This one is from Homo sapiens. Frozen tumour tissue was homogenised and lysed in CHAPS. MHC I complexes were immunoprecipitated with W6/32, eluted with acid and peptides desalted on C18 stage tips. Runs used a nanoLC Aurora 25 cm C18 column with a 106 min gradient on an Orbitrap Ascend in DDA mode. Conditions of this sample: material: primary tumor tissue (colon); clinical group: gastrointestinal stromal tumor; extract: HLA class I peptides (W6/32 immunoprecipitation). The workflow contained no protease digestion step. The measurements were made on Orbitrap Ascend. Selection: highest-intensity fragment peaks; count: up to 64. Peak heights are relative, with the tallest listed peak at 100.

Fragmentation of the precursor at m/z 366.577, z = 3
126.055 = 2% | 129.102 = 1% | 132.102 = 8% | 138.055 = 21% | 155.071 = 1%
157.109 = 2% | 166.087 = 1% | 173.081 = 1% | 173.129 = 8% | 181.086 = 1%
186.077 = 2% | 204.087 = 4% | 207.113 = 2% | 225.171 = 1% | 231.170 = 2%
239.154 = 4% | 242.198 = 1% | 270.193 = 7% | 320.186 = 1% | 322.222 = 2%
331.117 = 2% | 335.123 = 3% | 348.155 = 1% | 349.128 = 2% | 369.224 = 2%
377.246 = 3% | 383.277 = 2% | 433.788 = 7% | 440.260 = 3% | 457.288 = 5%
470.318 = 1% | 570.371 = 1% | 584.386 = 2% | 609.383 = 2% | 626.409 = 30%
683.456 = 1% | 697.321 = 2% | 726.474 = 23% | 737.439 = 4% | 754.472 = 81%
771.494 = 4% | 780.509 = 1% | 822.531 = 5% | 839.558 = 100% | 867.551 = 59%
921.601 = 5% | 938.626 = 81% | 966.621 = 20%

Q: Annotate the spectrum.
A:
132.10  y1 +L
231.17  y2 +V
239.15  y6³⁺
270.19  b2 +RI
383.28  b3 +I
626.41  b5 +SR
754.47  b6 +Q
867.55  b7 +I
966.62  b8 +V
609.38  b5-NH3
737.44  b6-NH3
369.22  b6-NH3²⁺
242.20  a2
726.47  a6
839.56  a7
938.63  a8

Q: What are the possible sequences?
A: RIISRQIVL
Match confidence: 98%